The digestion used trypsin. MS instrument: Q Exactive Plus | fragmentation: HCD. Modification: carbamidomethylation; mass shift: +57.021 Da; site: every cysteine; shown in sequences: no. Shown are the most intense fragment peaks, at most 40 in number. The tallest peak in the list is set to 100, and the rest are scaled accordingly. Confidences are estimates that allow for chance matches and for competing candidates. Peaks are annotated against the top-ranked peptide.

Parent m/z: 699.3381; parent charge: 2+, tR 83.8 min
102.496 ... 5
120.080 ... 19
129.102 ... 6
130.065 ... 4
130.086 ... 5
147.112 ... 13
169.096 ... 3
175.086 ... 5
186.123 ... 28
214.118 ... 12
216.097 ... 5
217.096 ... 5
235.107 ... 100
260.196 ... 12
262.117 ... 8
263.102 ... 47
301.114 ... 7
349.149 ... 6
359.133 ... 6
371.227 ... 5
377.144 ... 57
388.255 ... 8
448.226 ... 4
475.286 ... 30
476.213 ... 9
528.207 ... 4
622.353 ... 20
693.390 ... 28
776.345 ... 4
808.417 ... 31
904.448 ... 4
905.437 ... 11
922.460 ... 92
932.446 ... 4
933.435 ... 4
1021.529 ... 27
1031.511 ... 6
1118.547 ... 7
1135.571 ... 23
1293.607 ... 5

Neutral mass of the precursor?
Neutral mass: 1396.662 Da; formula: (m/z − 1.00728) × 2.

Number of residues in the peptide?
Residue count: 12.

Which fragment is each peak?
| m/z | ion |
|---|---|
| 147.112 | y1 +K |
| 260.196 | y2 +L |
| 388.255 | y3 +Q |
| 475.286 | y4 +S |
| 622.353 | y5 +F |
| 693.390 | y6 +A |
| 808.417 | y7 +D |
| 922.460 | y8 +N |
| 1021.529 | y9 +V |
| 1135.571 | y10 +N |
| 263.102 | b2 +DF |
| 377.144 | b3 +N |
| 476.213 | b4 +V |
| 129.102 | y1-H2O |
| 130.086 | y1-NH3 |
| 371.227 | y3-NH3 |
| 904.448 | y8-H2O |
| 905.437 | y8-NH3 |
| 1118.547 | y10-NH3 |
| 359.133 | b3-H2O |
| 235.107 | a2 |
| 349.149 | a3 |
| 186.123 | NV-CO internal |
| 214.118 | NV internal |
| 216.097 | SQ internal |
| 262.117 | FN internal |
| 301.114 | NDA internal |
| 120.080 | F immonium |

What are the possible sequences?
DFNVNDAFSQLK
Reliability: 99%

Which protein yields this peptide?
CRAL-TRIO domain-containing protein (AXG93_1838s1060, A0A176WI20), residues 344 to 355 (other genes whose proteins hold it: 1).

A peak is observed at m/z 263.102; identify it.
You are looking at b2 at m/z 263.102, which corresponds to the first 2 residues (DF), charge 1+.